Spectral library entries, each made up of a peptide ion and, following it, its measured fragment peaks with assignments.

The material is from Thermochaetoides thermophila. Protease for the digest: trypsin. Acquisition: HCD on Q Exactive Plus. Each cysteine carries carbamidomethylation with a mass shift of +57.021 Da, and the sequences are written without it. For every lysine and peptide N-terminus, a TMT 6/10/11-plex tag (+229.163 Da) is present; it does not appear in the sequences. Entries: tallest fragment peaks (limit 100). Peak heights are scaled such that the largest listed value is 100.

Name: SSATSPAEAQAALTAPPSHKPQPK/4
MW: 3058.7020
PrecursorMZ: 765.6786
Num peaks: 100
101.070 2 imm Q
102.054 2 imm E
110.071 2 imm H
169.096 3 internal-PA
173.464 11
173.474 3
200.102 5 internal-AQ
230.169 5 whole tag
248.180 5
271.139 3 internal-AQA
298.138 10 internal-PAE
311.134 2
323.173 2 internal-PQP
339.201 2
369.176 2 internal-PAEA
371.699 3
376.275 2 y1
380.705 3
388.734 2
416.223 6
471.741 2
473.327 8 y2
475.270 3 b3
480.743 17
491.968 12 y9(3+)
497.233 4 internal-PAEAQ
507.257 3
515.980 2
516.262 19
528.351 2 y5(2+)
539.338 2
576.317 7 b4
580.292 5
596.881 2 y6(2+)
606.803 2
607.299 3
615.313 2
615.810 29
640.397 3 y7(2+)
645.340 8 b5-H2O
651.330 4
662.347 2
663.349 35 b5
671.731 2
674.384 1
688.923 10 y8(2+)
698.438 14 y4
725.619 3
725.870 2
728.445 2 y9-H2O(2+)
730.387 2
736.950 5
737.449 100 y9(2+)
737.871 1
739.391 1
751.412 5
752.378 3
758.396 2
760.072 1
760.403 3 b6
762.469 2
772.454 1
772.967 18 y10(2+)
776.460 4 internal-PPSHK
803.447 1 a7
822.994 2
823.491 32 y11(2+)
830.435 1
831.440 15 b7
846.407 2
871.528 2
879.531 2
880.032 19 y12(2+)
896.538 2
907.045 1 y13-NH3(2+)
915.050 2
915.551 16 y13(2+)
932.488 2 a8
948.548 2
951.069 11 y14(2+)
960.481 20 b8
974.470 3
1015.100 3 y15(2+)
1015.603 4 y15(2+) 13C
1031.517 15 b9
1048.540 2
1055.690 3 y5
1061.052 2
1073.539 2
1159.574 4 b10
1192.750 1 y6
1230.615 3 b11
1301.649 2 b12
1318.778 2
1319.767 3
1376.835 3 y8
1473.894 4 y9
1928.221 2
1929.324 2
1930.616 1
ID confidence: 99%

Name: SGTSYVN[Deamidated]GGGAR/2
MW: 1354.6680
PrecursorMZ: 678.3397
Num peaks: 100
141.101 6
155.125 3
157.096 3
158.092 3 y1-NH3
169.096 4
173.149 7
173.462 10
173.471 15
175.118 11 y1
185.091 4
187.071 11
212.102 10
230.170 43 whole tag
238.118 5
248.180 4
268.092 3
274.103 10
281.122 5
286.150 4 y3-NH3
299.134 15
317.201 6 b1
325.113 7
343.124 7
376.274 6
400.191 4 y5-NH3
417.219 69 y5
449.786 8
456.930 14
457.264 5 b3-H2O
467.223 4
472.165 9
473.327 32
475.268 3 b3
541.186 3
544.364 19
557.331 6
559.432 14
562.301 7 b4
586.424 10
587.427 68
592.849 9
600.381 5
601.385 6
610.868 13
636.365 25
656.336 7
663.840 3
669.333 12 prec-H2O(2+)
669.438 3
669.937 5
673.076 7
676.385 4
684.390 4
684.892 86
697.368 5 a5
720.409 17
725.365 16 b5
768.935 21
769.443 23
770.459 100
803.447 3
812.454 4
813.525 15
824.432 10 b6
841.459 3
856.564 4
859.339 6
860.969 4
881.409 5 y9
881.539 4
884.560 18
898.566 15
918.002 5
938.561 5
939.060 10
939.460 63 b7
940.063 11
940.566 19
996.480 4 b8
999.618 3
1039.480 10 y11
1053.499 3 b9
1110.525 6 b10
1113.655 5
1126.512 13
1127.713 17
1153.573 3
1180.523 3
1181.543 8
1184.736 4
1197.547 7
1198.547 32
1198.749 21
1199.549 40
1199.750 42
1201.760 45
1202.760 53
1211.648 5
1214.660 3
1271.725 4
ID confidence: 99%